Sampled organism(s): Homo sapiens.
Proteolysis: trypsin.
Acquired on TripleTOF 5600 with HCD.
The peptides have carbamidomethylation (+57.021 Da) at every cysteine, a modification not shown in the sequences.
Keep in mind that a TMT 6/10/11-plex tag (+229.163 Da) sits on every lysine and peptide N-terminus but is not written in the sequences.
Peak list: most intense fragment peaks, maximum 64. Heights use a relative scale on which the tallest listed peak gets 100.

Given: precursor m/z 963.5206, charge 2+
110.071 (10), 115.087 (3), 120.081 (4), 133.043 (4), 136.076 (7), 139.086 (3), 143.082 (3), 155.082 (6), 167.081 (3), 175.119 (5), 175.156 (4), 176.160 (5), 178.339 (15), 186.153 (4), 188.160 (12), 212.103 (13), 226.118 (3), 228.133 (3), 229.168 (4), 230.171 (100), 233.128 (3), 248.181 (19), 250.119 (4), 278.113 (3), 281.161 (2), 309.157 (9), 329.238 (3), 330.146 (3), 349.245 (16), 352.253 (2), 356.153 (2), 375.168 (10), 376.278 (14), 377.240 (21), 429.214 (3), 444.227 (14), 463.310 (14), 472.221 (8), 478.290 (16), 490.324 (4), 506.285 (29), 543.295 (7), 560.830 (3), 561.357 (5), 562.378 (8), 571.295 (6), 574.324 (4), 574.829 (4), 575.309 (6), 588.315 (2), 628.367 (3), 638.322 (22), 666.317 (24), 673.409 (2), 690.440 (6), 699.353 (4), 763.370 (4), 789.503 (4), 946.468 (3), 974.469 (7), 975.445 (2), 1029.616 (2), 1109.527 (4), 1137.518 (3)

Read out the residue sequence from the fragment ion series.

For the precursor at m/z 963.5206 in charge state 2+, the neutral mass is 1925.027 Da.

The y series goes from the C-terminus, and its starting value is water plus a proton (19.018):
y1 376.278: +357.260 = K(+229.16)
y2 463.310: +87.032 = S
y3 562.378: +99.068 = V
y4 690.440: +128.062 = Q
y5 789.503: +99.063 = V
Remaining mass between the last y ion and MH+: 1136.53 = a stretch of undetermined residues

b ladder (N-terminus first), start = proton (1.007):
b1 377.240: +376.233 = F with the terminal +229.16
b2 506.285: +129.045 = E
b3 666.317: +160.032 = C(+57.02)
b4 763.370: +97.053 = P
b6 974.469: +211.099 = perhaps N + P (order unknown)
b7 1137.518: +163.049 = Y

Combined: FECP<211.099>YVQVSK. These steps give only the mass of each gap.

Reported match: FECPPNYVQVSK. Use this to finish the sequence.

PN accounts for the 211.099 gap (calc. 211.096).
Its calculated mass is 1925.012 Da, and the precursor gives 1925.027.

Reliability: very high, 99%
Labelled peaks: 120.081 [F immonium] | 133.043 [C(cam) immonium] | 136.076 [Y immonium] | 230.171 [tag ion] | 309.157 [PPN internal] | 349.245 [a1] | 375.168 [PNY internal] | 376.278 [y1] | 377.240 [b1] | 463.310 [y2] | 472.221 [PPNY internal] | 478.290 [a2] | 506.285 [b2] | 562.378 [y3] | 571.295 [PPNYV internal] | 638.322 [a3] | 666.317 [b3] | 673.409 [y4-NH3] | 690.440 [y4] | 699.353 [PPNYVQ internal] | 763.370 [b4] | 789.503 [y5] | 946.468 [a6] | 974.469 [b6] | 1137.518 [b7]